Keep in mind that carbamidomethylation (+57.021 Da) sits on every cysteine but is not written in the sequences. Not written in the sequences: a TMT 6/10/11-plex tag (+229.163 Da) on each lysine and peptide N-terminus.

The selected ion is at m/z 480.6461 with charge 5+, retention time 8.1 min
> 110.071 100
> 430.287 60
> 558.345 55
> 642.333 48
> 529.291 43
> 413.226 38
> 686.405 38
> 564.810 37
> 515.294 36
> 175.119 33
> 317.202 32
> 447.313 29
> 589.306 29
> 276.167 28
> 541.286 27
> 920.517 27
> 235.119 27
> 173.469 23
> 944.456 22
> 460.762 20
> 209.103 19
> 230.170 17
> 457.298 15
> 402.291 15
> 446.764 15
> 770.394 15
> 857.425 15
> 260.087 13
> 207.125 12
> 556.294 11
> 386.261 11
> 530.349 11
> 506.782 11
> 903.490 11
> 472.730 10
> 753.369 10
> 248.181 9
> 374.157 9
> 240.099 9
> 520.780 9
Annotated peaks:
  175.119 y1
  276.167 y2
  413.226 y3
  541.286 y4
  642.333 y5
  770.394 y6
  857.425 y7
  944.456 y8
  472.730 y8(2+)
  317.202 b1
  430.287 b2
  558.345 b3
  686.405 b4
  920.517 b6
  460.762 b6(2+)
  529.291 b7(2+)
  564.810 b8(2+)
  753.369 y6-NH3
  903.490 b6-NH3
  520.780 b7-NH3(2+)
  556.294 b8-NH3(2+)
  402.291 a2
  530.349 a3
  207.125 internal PH-CO
  209.103 internal HA
  235.119 internal PH
  110.071 Imm-H
  230.170 cleaved tag
Potential peptides:
1. SLQQPHHAPTESSQTQHTR: 99%
Precursor error: +0.0 ppm | Matched intensity: 79%

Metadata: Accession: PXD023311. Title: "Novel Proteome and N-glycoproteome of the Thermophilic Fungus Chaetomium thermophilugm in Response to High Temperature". Species of origin: Thermochaetoides thermophila. Proteolysis was carried out with trypsin. Measured on Q Exactive Plus (HCD).